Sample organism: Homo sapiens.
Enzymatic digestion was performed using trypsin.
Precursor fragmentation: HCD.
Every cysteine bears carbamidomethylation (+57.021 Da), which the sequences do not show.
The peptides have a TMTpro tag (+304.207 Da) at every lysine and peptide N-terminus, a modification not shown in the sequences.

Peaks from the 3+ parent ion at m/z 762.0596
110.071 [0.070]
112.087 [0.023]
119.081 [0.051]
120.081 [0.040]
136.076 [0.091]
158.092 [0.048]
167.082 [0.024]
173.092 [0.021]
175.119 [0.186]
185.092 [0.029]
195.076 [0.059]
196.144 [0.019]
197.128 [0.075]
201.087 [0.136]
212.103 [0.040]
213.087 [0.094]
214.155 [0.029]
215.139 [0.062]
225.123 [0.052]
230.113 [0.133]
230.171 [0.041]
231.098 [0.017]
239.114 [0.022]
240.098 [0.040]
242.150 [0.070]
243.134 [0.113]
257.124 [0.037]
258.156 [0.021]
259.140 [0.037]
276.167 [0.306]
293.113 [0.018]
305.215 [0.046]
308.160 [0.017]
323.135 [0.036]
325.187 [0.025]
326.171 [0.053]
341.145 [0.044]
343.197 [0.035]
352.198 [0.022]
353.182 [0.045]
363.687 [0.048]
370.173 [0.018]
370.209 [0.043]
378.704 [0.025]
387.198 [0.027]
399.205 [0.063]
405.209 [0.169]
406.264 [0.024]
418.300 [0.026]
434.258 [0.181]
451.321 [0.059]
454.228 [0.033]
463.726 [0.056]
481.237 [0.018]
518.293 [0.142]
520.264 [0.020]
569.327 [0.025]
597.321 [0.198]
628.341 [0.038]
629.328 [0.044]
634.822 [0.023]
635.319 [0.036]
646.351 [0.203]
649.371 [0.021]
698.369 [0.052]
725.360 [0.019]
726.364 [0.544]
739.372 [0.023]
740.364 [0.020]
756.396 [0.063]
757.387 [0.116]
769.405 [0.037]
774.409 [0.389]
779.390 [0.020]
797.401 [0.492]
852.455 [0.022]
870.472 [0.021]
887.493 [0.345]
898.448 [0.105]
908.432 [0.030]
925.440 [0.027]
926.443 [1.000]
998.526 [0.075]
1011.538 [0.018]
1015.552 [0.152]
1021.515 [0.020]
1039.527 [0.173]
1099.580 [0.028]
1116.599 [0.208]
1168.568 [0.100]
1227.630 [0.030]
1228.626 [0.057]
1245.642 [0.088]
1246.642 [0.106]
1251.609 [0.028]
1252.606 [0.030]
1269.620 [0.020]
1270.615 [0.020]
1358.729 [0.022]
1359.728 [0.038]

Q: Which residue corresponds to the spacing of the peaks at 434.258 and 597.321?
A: A residue mass of 163.063, that of tyrosine (Y), matches the observed gap of 163.063.

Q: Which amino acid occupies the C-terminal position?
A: It is arginine (R).

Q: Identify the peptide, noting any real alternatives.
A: EYEAELETQLQQIETR (confidence 99%)

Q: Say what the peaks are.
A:
926.443	b5
726.364	b3
797.401	b4
774.409	y6
887.493	y7
276.167	y2
1116.599	y9
646.351	y5
597.321	b2
175.119	y1
434.258	b1
1039.527	b6
405.209	y3
1015.552	y8
518.293	y4
201.087	int. EA
230.113	int. TQ
757.387	y6-NH3
243.134	int. EL
1246.642	y10 iso1
898.448	a5
1168.568	b7
213.087	int. ET-H2O
136.076	imm. Y
1245.642	y10
998.526	y8-NH3
242.150	int. QL
215.139	int. EL-CO
1228.626	y10-NH3
698.369	a3
225.123	int. EL-H2O
158.092	y1-NH3
305.215	tag ion
629.328	y5-NH3
370.209	int. QLQ
212.103	int. TQ-H2O
628.341	y5-H2O
259.140	y2-NH3
769.405	a4
257.124	int. QQ
343.197	int. TQL
908.432	b5-H2O
1252.606	b8-H2O iso1
1227.630	y10-H2O
214.155	int. QL-CO
1251.609	b8-H2O
1099.580	y9-NH3
387.198	y3-H2O
569.327	a2
325.187	int. TQL-H2O
378.704	y6-H2O²⁺
406.264	a1
112.087	imm. R-NH3
1358.729	y11
173.092	int. EA-CO
258.156	y2-H2O
870.472	y7-NH3
1270.615	b8 iso1
1269.620	b8
1021.515	b6-H2O
779.390	b4-H2O
1011.538	a6
293.113	int. YE
231.098	int. ET

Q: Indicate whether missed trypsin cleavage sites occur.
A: Zero missed sites.

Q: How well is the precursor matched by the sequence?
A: The expected m/z is 762.0591, making the error +0.6 ppm.